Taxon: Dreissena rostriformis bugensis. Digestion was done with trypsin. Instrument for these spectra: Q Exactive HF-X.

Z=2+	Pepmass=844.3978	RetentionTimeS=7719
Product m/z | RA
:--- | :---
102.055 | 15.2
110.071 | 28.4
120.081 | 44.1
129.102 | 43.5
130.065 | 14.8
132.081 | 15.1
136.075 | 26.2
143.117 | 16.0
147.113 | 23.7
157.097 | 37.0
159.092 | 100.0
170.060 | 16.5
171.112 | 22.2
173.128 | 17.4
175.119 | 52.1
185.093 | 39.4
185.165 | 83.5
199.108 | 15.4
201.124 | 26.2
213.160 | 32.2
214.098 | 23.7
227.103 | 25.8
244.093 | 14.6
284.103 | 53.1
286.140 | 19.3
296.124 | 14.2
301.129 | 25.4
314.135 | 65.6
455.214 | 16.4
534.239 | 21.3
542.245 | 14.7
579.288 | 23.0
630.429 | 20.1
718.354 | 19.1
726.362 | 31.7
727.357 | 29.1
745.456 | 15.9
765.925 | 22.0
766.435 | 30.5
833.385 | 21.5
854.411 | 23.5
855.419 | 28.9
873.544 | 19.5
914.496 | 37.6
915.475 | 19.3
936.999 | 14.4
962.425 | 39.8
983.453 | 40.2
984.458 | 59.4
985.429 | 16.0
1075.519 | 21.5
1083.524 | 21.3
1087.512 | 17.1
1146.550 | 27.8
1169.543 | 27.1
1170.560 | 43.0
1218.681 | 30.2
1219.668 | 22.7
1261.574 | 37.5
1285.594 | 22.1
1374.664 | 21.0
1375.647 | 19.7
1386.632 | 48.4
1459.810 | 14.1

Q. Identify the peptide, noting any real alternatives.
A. SPELDALEDALEEEK
Estimated probability: 0.99

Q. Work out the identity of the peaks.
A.
m/z 102.055: immonium E
m/z 129.102: y1-H2O
m/z 147.113: y1
m/z 157.097: a2
m/z 185.093: b2
m/z 286.140: a3
m/z 296.124: b3-H2O
m/z 314.135: b3
m/z 455.214: internal PELD
m/z 534.239: y4
m/z 542.245: b5
m/z 718.354: y6
m/z 726.362: b7
m/z 833.385: y7
m/z 855.419: b8
m/z 962.425: y8
m/z 1075.519: y9
m/z 1146.550: y10
m/z 1261.574: y11
m/z 1374.664: y12

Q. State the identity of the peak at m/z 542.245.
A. m/z 542.245 represents b5, namely the first 5 residues (SPELD), charge 1+.

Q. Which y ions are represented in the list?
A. y1, y4, y6, y7, y8, y9, y10, y11 and y12.

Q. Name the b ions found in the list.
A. b2, b3, b5, b7 and b8.

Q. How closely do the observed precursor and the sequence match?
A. The theoretical value, m/z 844.3991, yields a relative error of -1.5 ppm.